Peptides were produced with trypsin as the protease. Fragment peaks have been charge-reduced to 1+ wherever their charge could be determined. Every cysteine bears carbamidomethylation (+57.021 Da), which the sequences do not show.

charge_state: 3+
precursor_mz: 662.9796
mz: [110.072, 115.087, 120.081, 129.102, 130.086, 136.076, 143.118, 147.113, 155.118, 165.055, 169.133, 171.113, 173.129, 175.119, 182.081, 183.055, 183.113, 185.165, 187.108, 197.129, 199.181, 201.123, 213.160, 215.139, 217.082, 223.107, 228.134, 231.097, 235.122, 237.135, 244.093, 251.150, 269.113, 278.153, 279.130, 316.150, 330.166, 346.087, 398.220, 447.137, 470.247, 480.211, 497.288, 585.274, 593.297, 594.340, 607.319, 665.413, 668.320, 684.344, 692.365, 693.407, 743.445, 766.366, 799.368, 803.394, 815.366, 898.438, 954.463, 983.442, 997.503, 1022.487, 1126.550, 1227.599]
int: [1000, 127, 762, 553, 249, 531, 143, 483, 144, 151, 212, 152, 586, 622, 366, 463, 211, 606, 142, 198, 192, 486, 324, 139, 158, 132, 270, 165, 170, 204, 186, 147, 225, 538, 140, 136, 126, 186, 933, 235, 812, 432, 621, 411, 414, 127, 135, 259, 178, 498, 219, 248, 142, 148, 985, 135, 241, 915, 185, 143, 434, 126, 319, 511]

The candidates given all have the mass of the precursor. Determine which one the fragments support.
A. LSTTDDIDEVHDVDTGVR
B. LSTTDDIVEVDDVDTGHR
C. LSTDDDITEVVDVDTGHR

It is C, LSTDDDITEVVDVDTGHR. Matched b and y ion counts: 5 for A, 6 for B and 10 for C.

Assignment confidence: very high
Fragment annotation:
ion	m/z
H immonium	110.07
y7	799.37
y8	898.44
y4	470.25
y1	175.12
a2	173.13
y11	1227.60
y6	684.34
b2	201.12
y9	997.50
y5	585.27
y10	1126.55
int. TDDD	447.14
b2-18	183.11
int. DDD	346.09
int. VDT	316.15
int. DIT	330.17